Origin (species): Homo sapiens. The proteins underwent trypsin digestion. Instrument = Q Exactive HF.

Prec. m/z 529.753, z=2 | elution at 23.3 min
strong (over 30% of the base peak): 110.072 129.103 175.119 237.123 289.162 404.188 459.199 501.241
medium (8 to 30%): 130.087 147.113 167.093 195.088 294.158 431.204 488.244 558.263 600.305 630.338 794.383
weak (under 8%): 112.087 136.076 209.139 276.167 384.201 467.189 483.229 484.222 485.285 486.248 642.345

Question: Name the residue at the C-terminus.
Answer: R, that is, arginine.

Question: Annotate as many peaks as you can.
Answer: y1 175.119 | y3 289.162 | y4 404.188 | y5 501.241 | y6 600.305 | y8 794.383 | b4 459.199 | b5 558.263 | a2 237.123 | a4 431.204 | internal-GH-CO 167.093 | internal-GH 195.088 | internal-GHV 294.158 | H immonium 110.072 | R-NH3 immonium 112.087 | Y immonium 136.076

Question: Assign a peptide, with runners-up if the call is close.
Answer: TYGHVPN(deam)GGR
Estimated probability: 99%

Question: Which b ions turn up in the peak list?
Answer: b4 and b5.